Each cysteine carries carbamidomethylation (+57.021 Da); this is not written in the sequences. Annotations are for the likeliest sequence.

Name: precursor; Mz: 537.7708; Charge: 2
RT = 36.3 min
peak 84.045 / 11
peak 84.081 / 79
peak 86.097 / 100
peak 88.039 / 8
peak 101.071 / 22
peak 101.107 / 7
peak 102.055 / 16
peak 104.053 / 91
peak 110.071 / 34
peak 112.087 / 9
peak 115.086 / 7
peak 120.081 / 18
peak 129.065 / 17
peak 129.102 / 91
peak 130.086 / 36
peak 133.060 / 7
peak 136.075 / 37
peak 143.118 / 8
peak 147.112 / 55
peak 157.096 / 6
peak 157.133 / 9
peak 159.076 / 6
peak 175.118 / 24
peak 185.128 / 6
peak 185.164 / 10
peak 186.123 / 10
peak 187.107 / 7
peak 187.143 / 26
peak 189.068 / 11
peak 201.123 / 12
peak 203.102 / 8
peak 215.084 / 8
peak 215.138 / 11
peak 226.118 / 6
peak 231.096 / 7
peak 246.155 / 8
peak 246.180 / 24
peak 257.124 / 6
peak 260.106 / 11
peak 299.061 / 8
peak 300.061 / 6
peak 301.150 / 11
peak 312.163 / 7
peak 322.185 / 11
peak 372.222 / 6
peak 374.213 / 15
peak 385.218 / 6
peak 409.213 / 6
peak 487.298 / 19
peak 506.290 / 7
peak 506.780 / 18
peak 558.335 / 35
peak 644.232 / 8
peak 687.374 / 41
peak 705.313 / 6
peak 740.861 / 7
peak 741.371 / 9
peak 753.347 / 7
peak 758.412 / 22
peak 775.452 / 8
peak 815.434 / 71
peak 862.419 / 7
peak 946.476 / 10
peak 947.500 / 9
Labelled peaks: 84.045 -> imm E-H2O, 86.097 -> imm L/I, 101.071 -> a2, 102.055 -> imm E, 104.053 -> imm M, 112.087 -> imm R-NH3, 129.065 -> b2, 175.118 -> y1, 246.155 -> y2, 260.106 -> b3, 374.213 -> y3, 487.298 -> y4, 558.335 -> y5, 687.374 -> y6, 758.412 -> y7, 815.434 -> y8, 946.476 -> y9
Best hit: GAMGAEAIQAR
Conf.: near certain
Modifications: none
Chemical formula: C43H75N15O15S
Calculated monoisotopic mass: 1073.5288 Da
Precursor error: -1.6 ppm
Bonds covered: 9 of 10
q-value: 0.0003
Measured neutral mass: 1073.527 Da

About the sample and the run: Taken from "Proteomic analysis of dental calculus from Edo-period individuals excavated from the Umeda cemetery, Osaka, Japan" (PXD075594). Conditions of this sample: organism: Homo sapiens; material: dental calculus (archaeological). The protease here was trypsin. Instrument = Q Exactive Plus; fragmentation = HCD.